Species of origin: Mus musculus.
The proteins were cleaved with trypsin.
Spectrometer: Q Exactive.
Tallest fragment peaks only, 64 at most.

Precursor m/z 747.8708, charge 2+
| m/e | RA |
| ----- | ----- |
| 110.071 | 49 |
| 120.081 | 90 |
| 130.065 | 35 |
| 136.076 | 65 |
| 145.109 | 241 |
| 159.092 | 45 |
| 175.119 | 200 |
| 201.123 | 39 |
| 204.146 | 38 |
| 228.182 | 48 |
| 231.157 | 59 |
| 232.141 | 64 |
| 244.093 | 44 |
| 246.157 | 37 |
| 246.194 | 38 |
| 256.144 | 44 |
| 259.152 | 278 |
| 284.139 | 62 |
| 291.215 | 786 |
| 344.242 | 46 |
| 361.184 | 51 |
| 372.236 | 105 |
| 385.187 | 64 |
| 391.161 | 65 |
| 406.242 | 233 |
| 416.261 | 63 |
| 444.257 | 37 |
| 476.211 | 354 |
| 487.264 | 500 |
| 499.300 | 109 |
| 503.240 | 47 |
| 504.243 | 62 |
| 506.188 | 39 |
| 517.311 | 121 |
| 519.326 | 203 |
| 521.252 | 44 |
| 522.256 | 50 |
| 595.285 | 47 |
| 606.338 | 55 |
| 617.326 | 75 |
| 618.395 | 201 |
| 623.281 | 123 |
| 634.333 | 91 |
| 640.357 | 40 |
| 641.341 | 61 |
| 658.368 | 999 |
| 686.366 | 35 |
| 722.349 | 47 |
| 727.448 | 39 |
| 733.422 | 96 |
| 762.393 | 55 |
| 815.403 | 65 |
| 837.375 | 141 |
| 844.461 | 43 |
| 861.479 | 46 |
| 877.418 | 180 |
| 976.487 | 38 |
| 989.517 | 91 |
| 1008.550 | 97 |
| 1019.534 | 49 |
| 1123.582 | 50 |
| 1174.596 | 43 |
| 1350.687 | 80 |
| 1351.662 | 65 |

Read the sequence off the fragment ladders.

Neutral mass 1493.727 Da (precursor m/z 747.8708, 2+).

y series, read from the C-terminus, beginning at water plus a proton (19.018):
y1 175.119: +156.101 = R
y ion 658.368: +483.249 = residues left unassigned
y ion 1019.534: +361.166 = residues left unassigned
Beyond the last y ion, up to the whole peptide (MH+): 475.20 = residues left unassigned

b series, N-terminal residue first, counted from a proton (1.007):
b1 232.141: +231.134 = S with the terminal +144.10
b2 361.184: +129.043 = E
b3 476.211: +115.027 = D
b4 623.281: +147.070 = F
b5 722.349: +99.068 = V
b6 837.375: +115.026 = D

These singly charged ions give only part of the sequence: [iTRAQ4plex]-SEDFVD<483.249>R.

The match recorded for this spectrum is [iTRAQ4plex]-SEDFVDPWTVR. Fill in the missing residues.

Gap 483.249 -> PWTV (483.248)
Calculated mass 1493.727 Da; observed 1493.727 Da.

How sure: 0.99
What each peak is: {"120.081": "imm(F)", "145.109": "whole tag", "159.092": "imm(W)", "175.119": "y_1", "204.146": "a_1", "232.141": "b_1", "361.184": "b_2", "385.187": "int. PWT", "476.211": "b_3", "595.285": "a_4", "623.281": "b_4", "640.357": "y_5-H2O", "641.341": "y_5-NH3", "658.368": "y_5", "722.349": "b_5", "837.375": "b_6", "1019.534": "y_8"}